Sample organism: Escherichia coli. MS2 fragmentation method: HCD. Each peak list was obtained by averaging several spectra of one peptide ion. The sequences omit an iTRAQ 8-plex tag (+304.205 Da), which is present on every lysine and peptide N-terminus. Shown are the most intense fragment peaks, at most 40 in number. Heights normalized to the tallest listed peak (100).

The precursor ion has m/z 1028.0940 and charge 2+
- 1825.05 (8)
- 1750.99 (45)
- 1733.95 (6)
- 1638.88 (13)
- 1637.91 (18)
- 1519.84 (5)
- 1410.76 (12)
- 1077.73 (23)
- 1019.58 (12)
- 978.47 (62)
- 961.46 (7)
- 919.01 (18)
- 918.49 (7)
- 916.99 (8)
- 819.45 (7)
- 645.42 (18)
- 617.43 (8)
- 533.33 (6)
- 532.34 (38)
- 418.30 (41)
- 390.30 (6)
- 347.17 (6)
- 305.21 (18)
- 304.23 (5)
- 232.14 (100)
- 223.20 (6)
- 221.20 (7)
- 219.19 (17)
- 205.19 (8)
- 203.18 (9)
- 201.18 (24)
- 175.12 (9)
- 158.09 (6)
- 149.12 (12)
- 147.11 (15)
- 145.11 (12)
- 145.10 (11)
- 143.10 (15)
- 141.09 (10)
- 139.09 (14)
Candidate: LNIKPGQTTFDGR - secure, 99%
PTMs: only the fixed ones
Chemical formula: C77[13C]14H151N25[15N]2O26
Calculated monoisotopic mass: 2054.1734 Da
Share of listed intensity explained: 58%
Bond coverage: 7 of 12
Organism: Escherichia coli
Order taken from the database: P5-F10
What each peak is:
232.14: y2
978.47: y9
418.30: b1
532.34: b2
1077.73: b4
305.21: tag ion
645.42: b3
1637.91: y12
1019.58: p-NH3 2+
1410.76: y10
175.12: y1
617.43: a3
819.45: y12 2+
961.46: y9-NH3
390.30: a1
158.09: y1-NH3
347.17: y3